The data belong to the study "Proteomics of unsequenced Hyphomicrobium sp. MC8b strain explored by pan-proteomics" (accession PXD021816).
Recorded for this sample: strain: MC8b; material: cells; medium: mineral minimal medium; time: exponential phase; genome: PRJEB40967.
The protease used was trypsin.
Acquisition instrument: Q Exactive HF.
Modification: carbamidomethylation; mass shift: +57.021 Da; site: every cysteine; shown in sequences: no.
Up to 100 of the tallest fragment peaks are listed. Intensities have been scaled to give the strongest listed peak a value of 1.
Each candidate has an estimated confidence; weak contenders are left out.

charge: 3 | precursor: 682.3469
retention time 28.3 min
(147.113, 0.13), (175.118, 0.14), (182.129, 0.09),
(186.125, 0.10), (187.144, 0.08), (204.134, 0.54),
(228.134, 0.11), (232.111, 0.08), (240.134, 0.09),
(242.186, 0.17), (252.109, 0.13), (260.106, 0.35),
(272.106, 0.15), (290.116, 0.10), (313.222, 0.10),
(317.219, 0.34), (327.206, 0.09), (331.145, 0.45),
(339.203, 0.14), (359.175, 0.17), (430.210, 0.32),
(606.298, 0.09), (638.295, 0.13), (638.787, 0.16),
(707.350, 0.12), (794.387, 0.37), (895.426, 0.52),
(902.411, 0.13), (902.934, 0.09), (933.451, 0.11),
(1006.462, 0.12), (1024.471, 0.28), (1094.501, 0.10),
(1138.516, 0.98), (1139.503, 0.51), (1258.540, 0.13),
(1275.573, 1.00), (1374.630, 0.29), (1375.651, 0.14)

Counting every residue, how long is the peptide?
The peptide has 18 residues.

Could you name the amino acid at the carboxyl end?
Arginine, R.

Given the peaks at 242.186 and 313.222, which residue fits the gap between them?
Between the peaks lies a gap of 71.036, matching alanine (A), for which the residue mass is 71.037.

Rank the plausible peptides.
1. IKAVCVVHNETSTGCLTR [confident]

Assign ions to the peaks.
175.118 -> y1, 186.125 -> y3-H2O++, 232.111 -> int VC-CO, 242.186 -> b2, 252.109 -> int HN, 260.106 -> int VC, 313.222 -> b3, 331.145 -> int AVC, 359.175 -> int VCV, 430.210 -> int AVCV, 606.298 -> y5, 638.295 -> y11++, 707.350 -> y6, 794.387 -> y7, 895.426 -> y8, 902.411 -> y16++, 1006.462 -> y9-H2O, 1024.471 -> y9, 1138.516 -> y10, 1258.540 -> y11-NH3, 1275.573 -> y11, 1374.630 -> y12

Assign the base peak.
Ion y11 is the peak at m/z 1275.573: the last 11 residues (HNETSTGCLTR), charge 1+.

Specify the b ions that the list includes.
b2 and b3.